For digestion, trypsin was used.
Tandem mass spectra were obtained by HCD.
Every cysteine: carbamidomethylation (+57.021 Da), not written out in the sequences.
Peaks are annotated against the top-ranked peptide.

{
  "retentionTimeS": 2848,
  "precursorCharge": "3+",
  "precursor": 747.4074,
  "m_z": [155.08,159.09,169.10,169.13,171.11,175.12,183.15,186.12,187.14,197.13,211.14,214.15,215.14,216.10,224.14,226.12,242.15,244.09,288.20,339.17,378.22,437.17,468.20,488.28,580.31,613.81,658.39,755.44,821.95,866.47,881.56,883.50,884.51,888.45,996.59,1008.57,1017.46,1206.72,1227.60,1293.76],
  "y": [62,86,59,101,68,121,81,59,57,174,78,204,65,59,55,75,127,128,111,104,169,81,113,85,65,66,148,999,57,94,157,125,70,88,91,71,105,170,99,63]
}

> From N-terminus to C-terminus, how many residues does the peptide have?
It contains 20 residues.

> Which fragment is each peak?
175.12 (y1), 288.20 (y2), 488.28 (y4), 658.39 (y6), 755.44 (y7), 378.22 (y7^2), 883.50 (y8), 996.59 (y9), 1206.72 (y11), 1293.76 (y12), 821.95 (y15^2), 242.15 (b2), 866.47 (y8-NH3), 224.14 (b2-H2O), 339.17 (b3-NH3), 580.31 (b5-H2O), 1017.46 (b9-NH3), 1227.60 (b11-NH3), 613.81 (b11-H2O^2), 214.15 (a2), 155.08 (internal PG), 171.11 (internal GL), 183.15 (internal LP-CO), 211.14 (internal LP), 216.10 (internal NE-CO), 226.12 (internal QP), 244.09 (internal NE), 437.17 (internal PDHS)

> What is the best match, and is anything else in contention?
QLNELPDHSPLLQPGLAELR [99%]

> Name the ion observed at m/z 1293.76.
At m/z 1293.76: y12, corresponding to the last 12 residues (SPLLQPGLAELR), charge 1+.

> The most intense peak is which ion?
The annotation at m/z 755.44 is y7, which stands for the last 7 residues (PGLAELR), charge 1+.

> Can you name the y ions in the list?
y1, y2, y4, y6, y7, y8, y9, y11, y12 and y15.

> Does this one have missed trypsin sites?
The peptide contains none.